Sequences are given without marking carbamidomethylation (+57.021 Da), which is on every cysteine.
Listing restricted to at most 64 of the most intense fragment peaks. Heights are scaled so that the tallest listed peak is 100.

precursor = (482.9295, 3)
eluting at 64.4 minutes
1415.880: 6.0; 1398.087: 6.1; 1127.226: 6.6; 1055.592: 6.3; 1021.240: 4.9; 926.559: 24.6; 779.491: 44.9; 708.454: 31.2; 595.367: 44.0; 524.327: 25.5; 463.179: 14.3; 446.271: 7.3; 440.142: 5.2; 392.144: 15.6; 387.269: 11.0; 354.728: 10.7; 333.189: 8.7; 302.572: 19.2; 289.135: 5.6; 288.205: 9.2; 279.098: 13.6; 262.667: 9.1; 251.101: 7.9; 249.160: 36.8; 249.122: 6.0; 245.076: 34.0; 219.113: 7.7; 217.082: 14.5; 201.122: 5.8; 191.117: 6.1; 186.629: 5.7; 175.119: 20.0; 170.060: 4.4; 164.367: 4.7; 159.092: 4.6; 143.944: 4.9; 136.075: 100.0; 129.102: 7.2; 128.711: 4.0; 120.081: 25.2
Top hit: LYDEFALAHVLR (99%)
Modifications: none
Backbone bonds with an ion: 9 of 11
From protein: Glutamate decarboxylase (ASPBRDRAFT_46120, A0A1L9UAY6)
Protein positions: 403-414
Taxon: Aspergillus brasiliensis
Measured neutral mass: 1445.767 Da
Order not fixed by the main ion series: L1-D3
Ions assigned:
120.081 imm. F
136.075 imm. Y
175.119 y1
191.117 int. FA-CO
217.082 int. DE-CO
219.113 int. FA
245.076 int. DE
249.160 a2
251.101 int. YD-CO
262.667 y4^2
279.098 int. YD
288.205 y2
354.728 y6^2
387.269 y3
392.144 int. DEF
463.179 int. DEFA
524.327 y4
595.367 y5
708.454 y6
779.491 y7
926.559 y8
1055.592 y9

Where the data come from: Organism: Aspergillus brasiliensis CBS 101740. Shotgun proteomics compared Aspergillus brasiliensis conidia exposed to a high-fluence pulsed-light treatment (xenon lamp) with untreated conidia, to assess molecular alterations such as oxidative damage. Four biological replicates per condition, label-free. Proteolysis: trypsin. The instrument in this experiment was Q Exactive HF.